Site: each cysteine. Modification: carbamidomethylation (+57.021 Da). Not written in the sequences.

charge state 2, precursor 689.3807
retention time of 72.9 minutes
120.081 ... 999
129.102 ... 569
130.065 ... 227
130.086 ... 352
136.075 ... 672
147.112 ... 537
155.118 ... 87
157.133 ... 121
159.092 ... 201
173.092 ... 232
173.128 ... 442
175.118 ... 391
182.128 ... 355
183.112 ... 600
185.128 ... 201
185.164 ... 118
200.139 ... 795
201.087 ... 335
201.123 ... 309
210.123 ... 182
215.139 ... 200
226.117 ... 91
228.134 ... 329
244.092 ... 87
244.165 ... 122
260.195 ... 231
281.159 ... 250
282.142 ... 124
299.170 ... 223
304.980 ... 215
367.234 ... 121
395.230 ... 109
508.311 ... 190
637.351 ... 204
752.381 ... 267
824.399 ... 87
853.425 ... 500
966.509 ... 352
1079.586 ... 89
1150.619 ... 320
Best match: QVALLTN[Deamidated]ETFLK (confidence 0.99)
Monoisotopic mass: 1376.7551 Da | Explained intensity: 60% | Bonds covered: 9 of 11 | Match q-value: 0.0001 | From protein: Origin recognition complex subunit 3 (Orc3, Q9JK30) | Position in protein: 390-401 | Observed mass: 1376.747 Da | Residues the ladder does not order: Q1-V2, T9-F10
Annotated peaks: 147.112 (y1); 260.195 (y2); 508.311 (y4); 637.351 (y5); 752.381 (y6); 853.425 (y7); 966.509 (y8); 1079.586 (y9); 1150.619 (y10); 228.134 (b2); 299.170 (b3); 129.102 (y1-H2O); 130.086 (y1-NH3); 210.123 (b2-H2O); 281.159 (b3-H2O); 282.142 (b3-NH3); 395.230 (b4-NH3); 200.139 (a2); 157.133 (internal AL-CO); 185.128 (internal AL); 215.139 (internal LT); 120.081 (Imm-F)

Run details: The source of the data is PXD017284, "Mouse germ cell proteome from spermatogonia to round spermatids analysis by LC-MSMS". Sample: Mus musculus. Sample conditions: material: male germ cells; fraction: fraction 2. Cleaved with trypsin. Acquisition: HCD on Q Exactive HF.